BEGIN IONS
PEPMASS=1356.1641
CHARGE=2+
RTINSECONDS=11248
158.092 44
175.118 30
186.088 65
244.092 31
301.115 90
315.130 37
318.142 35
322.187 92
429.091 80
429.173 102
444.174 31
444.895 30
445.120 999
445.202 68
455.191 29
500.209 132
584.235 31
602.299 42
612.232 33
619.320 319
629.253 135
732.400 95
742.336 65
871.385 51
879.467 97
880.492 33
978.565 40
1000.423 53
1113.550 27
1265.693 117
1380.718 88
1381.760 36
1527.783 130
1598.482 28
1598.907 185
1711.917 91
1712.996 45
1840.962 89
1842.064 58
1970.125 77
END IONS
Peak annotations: 158.092 a2, 175.118 y1, 186.088 b2, 244.092 internal DQ, 301.115 b3, 315.130 internal ADQ, 322.187 y2, 429.173 b4, 444.174 internal DQAE, 500.209 b5, 602.299 y5-NH3, 612.232 b6-NH3, 619.320 y5, 629.253 b6, 732.400 y6, 742.336 b7, 871.385 b8, 879.467 y7, 1000.423 b9, 1265.693 y11, 1380.718 y12, 1527.783 y13, 1711.917 y15, 1840.962 y16
Suggested sequence: [Carbamidomethyl]-GADQAELEEIAFDSSLVFIPAEFR
Chance of being right: 75%
Runners-up: anything else - 25%

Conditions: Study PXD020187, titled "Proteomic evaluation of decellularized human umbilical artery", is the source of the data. The sample was prepared from Homo sapiens. The sample: material: umbilical artery; treatment: native (not decellularized). Cleavage enzyme: trypsin. The spectra come from LTQ, and fragmentation was by HCD.